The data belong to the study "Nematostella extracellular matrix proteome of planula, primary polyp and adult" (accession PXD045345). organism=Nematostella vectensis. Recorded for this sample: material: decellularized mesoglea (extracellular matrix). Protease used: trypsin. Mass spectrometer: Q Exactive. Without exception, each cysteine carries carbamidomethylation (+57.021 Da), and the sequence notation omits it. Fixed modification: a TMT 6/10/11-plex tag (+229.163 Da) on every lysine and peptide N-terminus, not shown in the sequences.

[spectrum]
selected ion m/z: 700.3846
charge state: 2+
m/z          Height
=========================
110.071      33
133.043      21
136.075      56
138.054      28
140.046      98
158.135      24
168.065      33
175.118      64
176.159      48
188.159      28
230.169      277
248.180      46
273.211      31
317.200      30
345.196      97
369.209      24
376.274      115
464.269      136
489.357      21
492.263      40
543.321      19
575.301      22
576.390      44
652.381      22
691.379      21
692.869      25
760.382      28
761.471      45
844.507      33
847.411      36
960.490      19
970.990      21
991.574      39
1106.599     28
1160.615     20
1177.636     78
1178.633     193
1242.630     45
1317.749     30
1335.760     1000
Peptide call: DFM[+15.9949]GQSIK (confident)
Modified residues: oxidation on M3
Calculated monoisotopic mass: 1398.7583 Da
Explained intensity: 33%
Bond coverage: 6 of 7
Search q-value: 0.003
Protein: Uncharacterized protein (NEMVEDRAFT_v1g237806, A7RF99)
Protein's organism: Nematostella vectensis
Neutral mass: 1398.755 Da
Interpreted peaks:
cleaved tag	230.169
a2	464.269
y1	376.274
b1	345.196
y5	761.471
y3	576.390
b2	492.263
y7-CH4SO	991.574
b6-CH4SO	847.411
y6-CH4SO	844.507
a1	317.200
b5-CH4SO	760.382
b3-CH4SO	575.301
y2	489.357
precursor-H2O++	691.379
b7-CH4SO	960.490